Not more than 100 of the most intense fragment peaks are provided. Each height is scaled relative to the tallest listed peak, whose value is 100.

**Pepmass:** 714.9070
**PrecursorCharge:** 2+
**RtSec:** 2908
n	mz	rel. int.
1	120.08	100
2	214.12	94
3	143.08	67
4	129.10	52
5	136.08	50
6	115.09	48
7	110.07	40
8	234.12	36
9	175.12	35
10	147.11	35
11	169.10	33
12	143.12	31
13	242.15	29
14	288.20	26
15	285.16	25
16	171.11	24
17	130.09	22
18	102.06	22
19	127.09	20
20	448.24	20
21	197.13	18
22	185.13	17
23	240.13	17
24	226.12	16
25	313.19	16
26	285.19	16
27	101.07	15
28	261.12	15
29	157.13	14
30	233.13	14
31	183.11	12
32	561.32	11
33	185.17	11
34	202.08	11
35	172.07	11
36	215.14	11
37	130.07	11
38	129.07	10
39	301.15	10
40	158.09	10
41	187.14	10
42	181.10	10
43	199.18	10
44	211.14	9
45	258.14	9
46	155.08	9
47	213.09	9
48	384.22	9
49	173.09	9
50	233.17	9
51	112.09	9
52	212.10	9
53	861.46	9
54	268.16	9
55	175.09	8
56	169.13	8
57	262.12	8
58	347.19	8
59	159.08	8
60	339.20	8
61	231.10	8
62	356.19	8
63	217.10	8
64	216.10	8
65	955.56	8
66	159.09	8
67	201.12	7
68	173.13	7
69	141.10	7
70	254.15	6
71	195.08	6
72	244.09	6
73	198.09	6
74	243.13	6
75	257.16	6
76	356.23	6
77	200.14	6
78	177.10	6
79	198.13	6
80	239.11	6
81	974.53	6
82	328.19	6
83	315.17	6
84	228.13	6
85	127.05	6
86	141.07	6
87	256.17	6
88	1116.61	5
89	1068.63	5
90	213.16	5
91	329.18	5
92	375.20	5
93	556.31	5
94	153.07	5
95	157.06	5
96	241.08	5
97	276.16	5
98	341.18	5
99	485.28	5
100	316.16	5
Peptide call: AAAVAALSNVLTAEK (prob. 0.99)
Monoisotopic mass: 1427.7984 Da | Precursor mass error: +0.7 ppm | Bond coverage: 10 of 14 | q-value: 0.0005 | Order not shown by the fragments: A6-L7, S8-V10
Annotated peaks: immonium E (102.06), a2 (115.09), y1-H2O (129.10), y1-NH3 (130.09), b2 (143.08), y1 (147.11), b3 (214.12), int AAV (242.15), int AAL (256.17), y2-H2O (258.14), y2 (276.16), a4 (285.19), int SNV (301.15), b4 (313.19), int LSN (315.17), y3-H2O (329.18), y3 (347.19), a5 (356.23), b5 (384.22), y4 (448.24), y5 (561.32), y8 (861.46)

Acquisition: Proteins were cut into peptides with trypsin. Fragmentation was done with HCD.